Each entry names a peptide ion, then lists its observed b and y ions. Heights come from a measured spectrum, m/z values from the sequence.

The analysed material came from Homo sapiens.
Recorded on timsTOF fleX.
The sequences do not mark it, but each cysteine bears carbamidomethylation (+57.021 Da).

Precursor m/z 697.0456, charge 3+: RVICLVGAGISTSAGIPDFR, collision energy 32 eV
> 369.261 454 b3
> 371.226 509 b6++
> 463.766 808 b9++
> 534.267 699 y4
> 563.824 690 b11++
> 582.306 590 y11++
> 642.376 200 b5
> 647.351 345 y5
> 704.373 354 y6
> 721.893 999 b15++
> 741.444 454 b6
> 775.410 390 y7
> 862.442 309 y8
> 869.503 336 b8
> 926.524 536 b9
> 963.489 463 y9
> 1039.608 218 b10
> 1050.521 372 y10
> 1126.640 173 b11

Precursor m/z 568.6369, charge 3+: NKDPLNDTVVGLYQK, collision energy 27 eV
> 341.680 449 b6++
> 358.172 387 b3
> 399.193 357 b7++
> 438.235 136 y3
> 449.717 370 b8++
> 454.266 53 y8++
> 455.225 167 b4
> 548.785 365 b10++
> 551.319 172 y4
> 568.309 269 b5
> 568.801 999 y10++
> 608.340 541 y5
> 673.869 273 y12++
> 682.352 414 b6
> 707.409 453 y6
> 779.399 224 b14++
> 797.379 216 b7
> 806.477 312 y7
> 898.427 233 b8
> 907.525 132 y8
> 997.495 145 b9
> 1022.552 97 y9
> 1136.595 251 y10
> 1266.669 123 b12

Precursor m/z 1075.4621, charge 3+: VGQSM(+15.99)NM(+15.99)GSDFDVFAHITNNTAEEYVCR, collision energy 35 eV
> 519.223 766 b5
> 726.324 311 y5
> 855.367 500 y6
> 1027.451 999 y8
> 1093.502 577 y18++

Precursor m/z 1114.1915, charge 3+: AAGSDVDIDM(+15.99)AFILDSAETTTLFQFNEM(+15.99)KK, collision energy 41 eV
> 402.162 721 b5
> 501.230 777 b6
> 616.257 569 b7
> 729.341 555 b8
> 812.397 319 y6
> 816.901 971 y13++
> 844.368 597 b9
> 940.456 611 y7
> 953.449 888 y16++
> 991.404 500 b10
> 1062.441 805 b11
> 1066.533 291 y18++
> 1087.524 416 y8
> 1140.067 833 y19++
> 1175.585 389 y20++
> 1249.103 666 y21++
> 1306.617 999 y22++
> 1363.159 583 y23++
> 1420.672 541 y24++
> 1470.206 541 y25++
> 1503.751 472 y12